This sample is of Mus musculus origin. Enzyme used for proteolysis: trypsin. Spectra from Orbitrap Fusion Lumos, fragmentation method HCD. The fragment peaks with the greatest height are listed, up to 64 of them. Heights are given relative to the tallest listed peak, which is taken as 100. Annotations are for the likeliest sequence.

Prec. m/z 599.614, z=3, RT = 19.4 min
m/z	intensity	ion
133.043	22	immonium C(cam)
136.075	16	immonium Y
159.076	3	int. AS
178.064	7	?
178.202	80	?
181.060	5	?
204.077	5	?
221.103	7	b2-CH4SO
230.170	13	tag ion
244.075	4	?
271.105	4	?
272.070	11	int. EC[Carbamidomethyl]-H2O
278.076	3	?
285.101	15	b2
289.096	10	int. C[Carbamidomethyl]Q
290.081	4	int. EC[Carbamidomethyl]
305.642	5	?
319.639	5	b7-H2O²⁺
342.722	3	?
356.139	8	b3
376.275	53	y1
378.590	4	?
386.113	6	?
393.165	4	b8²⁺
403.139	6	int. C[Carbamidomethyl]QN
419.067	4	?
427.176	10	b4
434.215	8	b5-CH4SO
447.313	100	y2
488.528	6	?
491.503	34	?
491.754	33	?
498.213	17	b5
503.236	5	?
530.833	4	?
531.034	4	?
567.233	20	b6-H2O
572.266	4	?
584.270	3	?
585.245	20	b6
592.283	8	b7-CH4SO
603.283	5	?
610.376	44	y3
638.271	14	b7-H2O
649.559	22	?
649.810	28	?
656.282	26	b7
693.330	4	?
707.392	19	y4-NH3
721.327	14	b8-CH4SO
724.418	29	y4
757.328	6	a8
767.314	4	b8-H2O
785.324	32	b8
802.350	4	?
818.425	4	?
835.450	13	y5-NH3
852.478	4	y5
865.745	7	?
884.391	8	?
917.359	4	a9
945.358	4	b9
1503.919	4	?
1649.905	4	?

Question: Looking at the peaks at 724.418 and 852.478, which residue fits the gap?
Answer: For a gap of 128.060, the match is glutamine (Q), with residue mass 128.059.

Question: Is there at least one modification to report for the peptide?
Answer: Yes. Mods: oxidation on M2, carbamidomethylation on C9 and a TMT 6/10/11-plex tag on K14.

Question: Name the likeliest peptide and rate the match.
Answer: HM[Oxidation]AAASAEC[Carbamidomethyl]QNYAK[TMT6plex]
Probability: 0.95

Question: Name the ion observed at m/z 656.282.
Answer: The m/z 656.282 peak is b7, meaning the first 7 residues (HMAAASA), charge 1+.

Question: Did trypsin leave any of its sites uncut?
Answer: Missed sites: 0.

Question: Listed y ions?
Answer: y1, y2, y3, y4 and y5.